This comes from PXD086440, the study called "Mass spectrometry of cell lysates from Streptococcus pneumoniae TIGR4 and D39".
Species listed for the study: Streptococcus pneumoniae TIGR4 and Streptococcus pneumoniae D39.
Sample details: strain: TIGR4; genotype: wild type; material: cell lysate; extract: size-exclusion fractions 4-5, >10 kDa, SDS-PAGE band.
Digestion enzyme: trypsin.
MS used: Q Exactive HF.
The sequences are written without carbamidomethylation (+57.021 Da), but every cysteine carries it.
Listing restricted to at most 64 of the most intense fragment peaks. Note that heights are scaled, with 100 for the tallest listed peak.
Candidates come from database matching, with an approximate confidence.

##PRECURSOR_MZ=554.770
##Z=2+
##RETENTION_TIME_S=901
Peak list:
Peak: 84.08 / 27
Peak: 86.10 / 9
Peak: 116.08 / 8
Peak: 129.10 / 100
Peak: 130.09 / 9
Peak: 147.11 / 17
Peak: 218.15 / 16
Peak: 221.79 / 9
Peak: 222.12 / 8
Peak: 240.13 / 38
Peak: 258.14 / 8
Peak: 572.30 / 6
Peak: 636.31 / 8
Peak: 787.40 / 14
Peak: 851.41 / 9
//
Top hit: EKSGAGVM(ox)DAK, probability 90%
PTMs: oxidation on M8
Elemental formula: C44H77N13O18S
Calculated mass: 1107.5230 Da
Protein match: Elongation factor Ts (tsf, Q04HW4)
Fragment ions: 147.11 (y1) | 218.15 (y2) | 636.31 (y6) | 851.41 (y9) | 258.14 (b2) | 129.10 (y1-H2O) | 130.09 (y1-NH3) | 787.40 (y9-CH4SO) | 240.13 (b2-H2O) | 84.08 (immonium K-NH3)